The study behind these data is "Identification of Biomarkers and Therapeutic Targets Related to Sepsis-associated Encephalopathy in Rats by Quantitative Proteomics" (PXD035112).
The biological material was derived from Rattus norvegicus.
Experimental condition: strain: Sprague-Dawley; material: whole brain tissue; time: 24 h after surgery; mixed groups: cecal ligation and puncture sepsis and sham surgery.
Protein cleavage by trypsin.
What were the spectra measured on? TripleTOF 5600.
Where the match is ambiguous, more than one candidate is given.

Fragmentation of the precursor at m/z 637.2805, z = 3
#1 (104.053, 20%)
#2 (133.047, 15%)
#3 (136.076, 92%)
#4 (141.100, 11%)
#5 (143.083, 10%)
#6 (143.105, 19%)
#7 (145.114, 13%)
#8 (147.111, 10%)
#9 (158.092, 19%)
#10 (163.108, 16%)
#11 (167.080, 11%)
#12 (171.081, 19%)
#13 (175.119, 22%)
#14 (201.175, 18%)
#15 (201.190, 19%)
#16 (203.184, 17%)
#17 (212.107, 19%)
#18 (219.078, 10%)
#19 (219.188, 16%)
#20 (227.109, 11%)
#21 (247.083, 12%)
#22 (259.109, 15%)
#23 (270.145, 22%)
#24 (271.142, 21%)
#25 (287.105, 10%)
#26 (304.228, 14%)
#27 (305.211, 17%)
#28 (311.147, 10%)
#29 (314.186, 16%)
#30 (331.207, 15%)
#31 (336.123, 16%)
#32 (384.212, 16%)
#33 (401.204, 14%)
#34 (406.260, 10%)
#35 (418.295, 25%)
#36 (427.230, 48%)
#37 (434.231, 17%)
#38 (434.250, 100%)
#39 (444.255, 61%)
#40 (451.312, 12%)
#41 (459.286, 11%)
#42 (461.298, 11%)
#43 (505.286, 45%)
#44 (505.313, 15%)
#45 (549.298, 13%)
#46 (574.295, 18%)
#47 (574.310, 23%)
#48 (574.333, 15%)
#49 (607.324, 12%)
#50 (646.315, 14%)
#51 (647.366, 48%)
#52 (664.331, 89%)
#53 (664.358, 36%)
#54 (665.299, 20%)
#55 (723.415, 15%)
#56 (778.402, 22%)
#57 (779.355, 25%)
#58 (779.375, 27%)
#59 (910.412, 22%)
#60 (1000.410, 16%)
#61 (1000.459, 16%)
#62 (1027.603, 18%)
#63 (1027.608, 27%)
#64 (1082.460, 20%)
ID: (+304.21)-EAC(+57.02)YGDMDGYP(+15.99)GVR - 98%
Modifications: an iTRAQ 8-plex tag on the N-terminus, carbamidomethylation on C3 and oxidation on P11
Monoisotopic mass: 1908.8289 Da
Bond coverage: 10 of 13
Observed mass: 1908.820 Da
Order taken from the database: C3-Y4, G5-D6, G12-V13
Fragment ions: 104.053 -> immonium M, 136.076 -> immonium Y, 158.092 -> y1-NH3, 175.119 -> y1, 270.145 -> P(+15.99)GV internal, 305.211 -> whole tag, 314.186 -> y3-NH3, 331.207 -> y3, 406.260 -> a1, 427.230 -> y4-NH3, 434.250 -> b1, 444.255 -> y4, 505.286 -> b2, 607.324 -> y5, 664.331 -> y6, 779.375 -> y7, 910.412 -> y8, 1082.460 -> y10